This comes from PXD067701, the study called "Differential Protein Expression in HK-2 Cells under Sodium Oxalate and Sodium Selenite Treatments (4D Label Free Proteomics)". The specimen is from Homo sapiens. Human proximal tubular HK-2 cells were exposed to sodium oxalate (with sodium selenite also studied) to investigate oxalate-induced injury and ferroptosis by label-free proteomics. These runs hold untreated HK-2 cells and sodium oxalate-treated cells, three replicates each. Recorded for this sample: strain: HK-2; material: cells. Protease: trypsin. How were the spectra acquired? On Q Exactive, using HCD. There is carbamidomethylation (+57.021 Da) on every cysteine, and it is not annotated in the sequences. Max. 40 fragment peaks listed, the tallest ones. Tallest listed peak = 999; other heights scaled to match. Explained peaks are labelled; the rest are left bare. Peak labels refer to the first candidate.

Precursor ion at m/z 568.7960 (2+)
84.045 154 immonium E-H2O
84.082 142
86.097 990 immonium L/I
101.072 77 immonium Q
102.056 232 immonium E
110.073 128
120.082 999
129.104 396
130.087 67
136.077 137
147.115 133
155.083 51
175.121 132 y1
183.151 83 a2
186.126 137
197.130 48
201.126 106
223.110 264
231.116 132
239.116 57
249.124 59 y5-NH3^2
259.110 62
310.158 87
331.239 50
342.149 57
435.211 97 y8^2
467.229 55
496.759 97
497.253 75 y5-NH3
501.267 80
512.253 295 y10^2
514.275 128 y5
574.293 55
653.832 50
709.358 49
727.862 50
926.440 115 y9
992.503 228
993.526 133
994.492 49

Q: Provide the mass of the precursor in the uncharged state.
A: 1135.577 Da, which is the difference m/z − 1.00728 multiplied by 2.

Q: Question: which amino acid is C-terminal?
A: It is arginine (R).

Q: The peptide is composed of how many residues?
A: 11 residues long.

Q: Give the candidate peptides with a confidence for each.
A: LPGPEEPGGQR
Est. probability: 99%

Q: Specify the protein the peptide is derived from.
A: Nestin (NES, P48681), residues 441 to 451.

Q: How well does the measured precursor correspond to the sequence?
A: A theoretical m/z of 568.7884 puts the error at +13.4 ppm.

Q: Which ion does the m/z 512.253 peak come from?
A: That's y10^2 at m/z 512.253, in other words the last 10 residues (PGPEEPGGQR), charge 2+.